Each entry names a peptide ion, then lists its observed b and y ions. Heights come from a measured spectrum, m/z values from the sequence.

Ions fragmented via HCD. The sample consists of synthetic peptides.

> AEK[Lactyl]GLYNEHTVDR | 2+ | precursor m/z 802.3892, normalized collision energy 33
175.119 505 y1
201.087 126 b2
290.146 125 y2
389.214 134 y3
401.203 286 b3
458.225 174 b4
490.262 232 y4
517.239 54 y8(2+)
571.309 53 b5
602.291 101 y10(2+)
627.321 343 y5
702.349 288 y11(2+)
756.363 231 y6
870.406 524 y7
1033.470 839 y8
1146.554 273 y9
1203.575 999 y10
1403.691 194 y11

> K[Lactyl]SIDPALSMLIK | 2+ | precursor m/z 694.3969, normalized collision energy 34
147.113 745 y1
260.197 166 y2
288.155 434 b2
373.281 116 y3
399.224 388 b7(2+)
401.239 202 b3
436.767 153 y8(2+)
504.321 141 y4
591.353 297 y5
704.438 102 y6
872.527 999 y8
987.554 386 y9
1100.638 260 y10
1187.670 463 y11
1241.681 132 b11

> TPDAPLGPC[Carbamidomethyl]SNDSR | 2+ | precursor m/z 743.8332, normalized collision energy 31
175.119 734 y1
199.108 192 b2
262.151 345 y2
314.135 585 b3
377.178 49 y3
385.172 494 b4
418.172 39 y7(2+)
482.225 23 b5
491.221 107 y4
503.225 38 y9(2+)
551.751 260 y10(2+)
578.253 62 y5
587.269 37 y11(2+)
595.309 53 b6
652.330 50 b7
693.309 164 y13(2+)
738.284 21 y6
835.336 290 y7
892.358 390 y8
1005.442 188 y9
1102.495 999 y10
1173.532 134 y11
1225.515 18 b12
1288.559 52 y12

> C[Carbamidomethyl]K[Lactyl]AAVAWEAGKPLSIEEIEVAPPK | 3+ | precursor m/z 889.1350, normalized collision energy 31
147.113 89 y1
171.113 37 y3(2+)
244.166 125 y2
256.166 26 y5(2+)
341.218 999 y3
361.154 11 b2
412.255 168 y4
432.191 17 b3
503.228 11 b4
511.324 22 y5
530.250 6 b9(2+)
558.761 52 b10(2+)
640.366 46 y6
673.334 7 b6
711.398 26 y13(2+)
753.451 43 y7
771.393 9 b14(2+)
775.445 47 y14(2+)
803.956 70 y15(2+)
839.475 55 y16(2+)
859.413 30 b7
882.493 60 y8
892.456 15 b16(2+)
903.996 20 y17(2+)
956.977 5 b17(2+)
988.456 2 b8
997.036 38 y18(2+)
1011.536 73 y9
1032.554 103 y19(2+)
1082.088 67 y20(2+)
1116.514 10 b10
1117.607 73 y21(2+)
1124.620 21 y10
1153.126 127 y22(2+)
1211.652 56 y11
1260.146 9 b23(2+)
1324.736 17 y12
1421.789 299 y13
1549.884 2 y14
1606.905 56 y15
1677.942 10 y16
1806.985 7 y17
2026.031 4 b18

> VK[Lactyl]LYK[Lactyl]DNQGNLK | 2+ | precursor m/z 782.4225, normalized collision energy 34
147.113 205 y1
260.197 101 y2
300.192 999 b2
374.240 52 y3
413.276 304 b3
431.261 220 y4
494.757 63 y8(2+)
559.320 58 y5
576.339 59 b4
673.363 206 y6
788.390 376 y7
988.506 405 y8
1151.569 629 y9
1264.653 990 y10

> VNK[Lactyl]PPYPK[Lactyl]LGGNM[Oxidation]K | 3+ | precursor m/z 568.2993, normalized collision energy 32
147.113 317 y1
214.119 139 b2
256.147 206 b4(2+)
294.148 127 y2
304.674 39 b5(2+)
318.163 63 y6(2+)
386.205 14 b6(2+)
408.191 143 y3
414.235 632 b3
465.213 96 y4
466.747 999 y8(2+)
511.287 356 b4
522.234 762 y5
548.279 56 y9(2+)
596.805 31 y10(2+)
608.340 318 b5
635.318 764 y6
645.332 477 y11(2+)
705.375 20 b12(2+)
745.390 15 y12(2+)
771.404 573 b6
802.411 3 y13(2+)
835.434 436 y7
932.487 645 y8
1068.572 24 b8
1095.550 27 y9
1192.603 33 y10
1289.656 6 y11
1295.699 14 b11

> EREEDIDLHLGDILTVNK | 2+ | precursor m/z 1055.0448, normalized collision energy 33
147.113 152 y1
261.156 339 y2
360.224 127 y3
461.272 175 y4
569.262 154 b9(2+)
574.356 127 y5
625.804 129 b10(2+)
659.263 316 b5
687.440 96 y6
711.828 999 b12(2+)
768.370 350 b13(2+)
824.912 167 b14(2+)
859.488 111 y8
875.436 103 b15(2+)
887.374 587 b7
972.572 107 y9
981.992 120 b17(2+)
1000.458 252 b8
1137.517 319 b9
1250.601 118 b10
1307.623 104 b11
1422.650 323 b12

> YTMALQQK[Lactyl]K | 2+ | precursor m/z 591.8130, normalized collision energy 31
147.113 951 y1
265.118 928 b2
347.229 639 y2
358.719 36 y5(2+)
394.237 12 y6(2+)
396.159 220 b3
459.758 176 y7(2+)
467.196 46 b4
475.287 335 y3
580.280 172 b5
603.346 378 y4
716.430 559 y5
787.467 919 y6
836.397 6 b7
918.508 999 y7
1019.555 294 y8

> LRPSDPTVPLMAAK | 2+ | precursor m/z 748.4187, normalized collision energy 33
147.113 478 y1
218.150 305 y2
270.192 151 b2
289.187 317 y3
420.228 263 y4
433.740 137 b8(2+)
482.267 291 b9(2+)
538.809 72 b10(2+)
569.304 999 b5
604.329 72 b11(2+)
630.364 473 y6
767.405 110 b7
866.473 815 b8
927.533 266 y9
1076.610 359 b10
1207.650 219 b11
1226.645 119 y12
1278.688 192 b12
1349.725 80 b13

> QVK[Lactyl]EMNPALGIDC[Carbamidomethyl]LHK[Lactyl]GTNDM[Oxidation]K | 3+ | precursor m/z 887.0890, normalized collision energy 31
147.113 522 y1
228.134 492 b2
294.148 913 y2
341.147 23 y6(2+)
409.175 158 y3
428.250 508 b3
441.205 170 y7(2+)
509.735 46 y8(2+)
523.218 54 y4
557.293 222 b4
566.277 12 y9(2+)
627.332 45 b11(2+)
681.287 201 y6
788.858 198 y13(2+)
845.400 55 y14(2+)
880.919 265 y15(2+)
881.403 999 y7
929.445 11 y16(2+)
970.466 60 b8
989.990 19 b16(2+)
1018.462 200 y8
1051.987 25 y18(2+)
1069.024 37 b18(2+)
1131.546 111 y9
1140.572 11 b10